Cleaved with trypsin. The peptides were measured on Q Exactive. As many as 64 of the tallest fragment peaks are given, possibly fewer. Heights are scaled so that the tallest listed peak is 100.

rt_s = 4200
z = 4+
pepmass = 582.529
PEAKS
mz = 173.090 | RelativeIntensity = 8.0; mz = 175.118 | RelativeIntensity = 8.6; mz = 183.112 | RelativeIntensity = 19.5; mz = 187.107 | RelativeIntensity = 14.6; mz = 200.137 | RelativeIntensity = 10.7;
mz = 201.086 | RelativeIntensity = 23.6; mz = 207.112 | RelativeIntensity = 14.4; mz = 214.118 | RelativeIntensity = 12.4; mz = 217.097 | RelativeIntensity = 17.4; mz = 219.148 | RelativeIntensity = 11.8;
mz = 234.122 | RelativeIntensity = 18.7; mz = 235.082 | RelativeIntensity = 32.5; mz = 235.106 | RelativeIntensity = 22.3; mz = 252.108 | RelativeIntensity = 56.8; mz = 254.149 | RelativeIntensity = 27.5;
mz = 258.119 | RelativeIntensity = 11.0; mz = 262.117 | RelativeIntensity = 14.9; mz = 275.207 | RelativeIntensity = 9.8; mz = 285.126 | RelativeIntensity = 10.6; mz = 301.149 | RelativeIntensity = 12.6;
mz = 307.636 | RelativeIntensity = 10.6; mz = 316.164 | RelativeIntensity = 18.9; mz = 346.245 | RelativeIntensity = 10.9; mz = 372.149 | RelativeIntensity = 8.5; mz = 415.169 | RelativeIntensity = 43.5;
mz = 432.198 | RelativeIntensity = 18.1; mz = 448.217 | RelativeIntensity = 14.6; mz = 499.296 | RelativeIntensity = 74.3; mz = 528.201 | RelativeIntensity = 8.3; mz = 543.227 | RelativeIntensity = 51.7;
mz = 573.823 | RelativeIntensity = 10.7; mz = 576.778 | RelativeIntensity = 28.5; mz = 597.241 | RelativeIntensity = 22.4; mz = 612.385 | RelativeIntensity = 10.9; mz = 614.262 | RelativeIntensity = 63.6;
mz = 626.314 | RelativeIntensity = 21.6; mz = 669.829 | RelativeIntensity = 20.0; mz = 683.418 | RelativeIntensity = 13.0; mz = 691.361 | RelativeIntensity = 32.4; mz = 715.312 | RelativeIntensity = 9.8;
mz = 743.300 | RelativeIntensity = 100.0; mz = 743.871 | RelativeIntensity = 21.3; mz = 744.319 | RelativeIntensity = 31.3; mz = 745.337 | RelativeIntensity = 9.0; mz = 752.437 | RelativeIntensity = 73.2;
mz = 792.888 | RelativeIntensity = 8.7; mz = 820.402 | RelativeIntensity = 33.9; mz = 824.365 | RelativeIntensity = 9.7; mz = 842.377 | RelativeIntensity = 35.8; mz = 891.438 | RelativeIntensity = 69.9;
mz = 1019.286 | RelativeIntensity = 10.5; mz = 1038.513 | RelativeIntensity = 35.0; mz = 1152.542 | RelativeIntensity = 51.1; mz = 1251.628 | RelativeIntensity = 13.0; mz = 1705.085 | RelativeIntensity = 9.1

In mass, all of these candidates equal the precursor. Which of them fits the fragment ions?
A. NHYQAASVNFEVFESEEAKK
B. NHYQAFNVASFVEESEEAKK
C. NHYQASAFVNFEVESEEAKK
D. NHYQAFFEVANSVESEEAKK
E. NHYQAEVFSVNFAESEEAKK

The answer is E. The counts of b and y ions that match are 11 for A, 10 for B, 10 for C, 10 for D and 19 for E.

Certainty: firm, 99%
Peak identities:
mz,ion
275.207,y2
346.245,y3
691.361,y6
820.402,y7
891.438,y8
1038.513,y9
1152.542,y10
576.778,y10++
1251.628,y11
626.314,y11++
669.829,y12++
792.888,y14++
252.108,b2
415.169,b3
543.227,b4
614.262,b5
307.636,b5++
743.300,b6
842.377,b7
235.082,b2-NH3
597.241,b5-NH3
824.365,b7-H2O
745.337,b13-H2O++
715.312,a6
173.090,internal AE-CO
187.107,internal SV
200.137,internal AK
201.086,internal AE
207.112,internal FS-CO
214.118,internal VN
217.097,internal FS-H2O
234.122,internal NF-CO
235.106,internal FS
262.117,internal NF
301.149,internal SVN
448.217,internal FSVN